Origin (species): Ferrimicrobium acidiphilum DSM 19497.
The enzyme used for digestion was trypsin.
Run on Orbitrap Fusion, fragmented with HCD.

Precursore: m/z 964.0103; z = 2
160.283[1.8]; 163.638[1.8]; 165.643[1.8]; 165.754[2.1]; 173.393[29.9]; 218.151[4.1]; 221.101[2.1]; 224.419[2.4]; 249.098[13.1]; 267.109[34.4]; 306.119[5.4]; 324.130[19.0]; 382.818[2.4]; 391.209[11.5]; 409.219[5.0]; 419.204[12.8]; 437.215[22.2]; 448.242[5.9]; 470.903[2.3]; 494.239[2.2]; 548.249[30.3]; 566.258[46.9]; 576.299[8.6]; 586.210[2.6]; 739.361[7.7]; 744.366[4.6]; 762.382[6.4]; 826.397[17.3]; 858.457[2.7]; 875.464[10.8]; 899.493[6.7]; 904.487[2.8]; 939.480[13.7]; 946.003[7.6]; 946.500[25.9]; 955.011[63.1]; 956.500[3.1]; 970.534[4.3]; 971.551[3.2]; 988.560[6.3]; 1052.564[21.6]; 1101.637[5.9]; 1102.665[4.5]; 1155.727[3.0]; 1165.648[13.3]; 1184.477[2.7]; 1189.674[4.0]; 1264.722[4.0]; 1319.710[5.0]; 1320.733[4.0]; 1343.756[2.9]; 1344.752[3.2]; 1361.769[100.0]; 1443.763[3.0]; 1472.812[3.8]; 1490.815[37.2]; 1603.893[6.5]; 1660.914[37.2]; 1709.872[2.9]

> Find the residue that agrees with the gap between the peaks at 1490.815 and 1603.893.
A difference of 113.078 is observed; it matches leucine or isoleucine (L/I), residue mass 113.084.

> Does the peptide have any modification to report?
No, none to report.

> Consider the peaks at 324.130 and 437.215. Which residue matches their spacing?
Gap of 113.085 observed, consistent with residue mass 113.084 for leucine or isoleucine (L/I).

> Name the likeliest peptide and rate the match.
1. EHGIEPVILLSYGATEAK [99%]

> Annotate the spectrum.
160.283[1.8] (unassigned); 163.638[1.8] (unassigned); 165.643[1.8] (unassigned); 165.754[2.1] (unassigned); 173.393[29.9] (unassigned); 218.151[4.1] (y2); 221.101[2.1] (unassigned); 224.419[2.4] (unassigned); 249.098[13.1] (b2-H2O); 267.109[34.4] (b2); 306.119[5.4] (b3-H2O); 324.130[19.0] (b3); 382.818[2.4] (unassigned); 391.209[11.5] (unassigned); 409.219[5.0] (a4); 419.204[12.8] (b4-H2O); 437.215[22.2] (b4); 448.242[5.9] (y4); 470.903[2.3] (unassigned); 494.239[2.2] (unassigned); 548.249[30.3] (b5-H2O); 566.258[46.9] (b5); 576.299[8.6] (y6); 586.210[2.6] (unassigned); 739.361[7.7] (y7); 744.366[4.6] (b7-H2O); 762.382[6.4] (b7); 826.397[17.3] (y8); 858.457[2.7] (unassigned); 875.464[10.8] (b8); 899.493[6.7] (y17++); 904.487[2.8] (unassigned); 939.480[13.7] (y9); 946.003[7.6] (unassigned); 946.500[25.9] (unassigned); 955.011[63.1] (p-H2O++); 956.500[3.1] (unassigned); 970.534[4.3] (b9-H2O); 971.551[3.2] (unassigned); 988.560[6.3] (unassigned); 1052.564[21.6] (y10); 1101.637[5.9] (b10); 1102.665[4.5] (unassigned); 1155.727[3.0] (unassigned); 1165.648[13.3] (y11); 1184.477[2.7] (unassigned); 1189.674[4.0] (unassigned); 1264.722[4.0] (y12); 1319.710[5.0] (unassigned); 1320.733[4.0] (unassigned); 1343.756[2.9] (y13-H2O); 1344.752[3.2] (y13-NH3); 1361.769[100.0] (y13); 1443.763[3.0] (unassigned); 1472.812[3.8] (y14-H2O); 1490.815[37.2] (y14); 1603.893[6.5] (y15); 1660.914[37.2] (y16); 1709.872[2.9] (b16)

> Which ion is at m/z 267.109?
Ion b2 is the peak at m/z 267.109: the first 2 residues (EH), charge 1+.

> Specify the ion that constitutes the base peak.
The peak at m/z 1361.769 is the ion y13, which here means the last 13 residues (PVILLSYGATEAK), charge 1+.

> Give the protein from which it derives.
ATP phosphoribosyltransferase (hisG, A0A0D8FT84), residues 134 to 151.

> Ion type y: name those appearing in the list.
y2, y4, y6, y7, y8, y9, y10, y11, y12, y13, y14, y15, y16 and y17.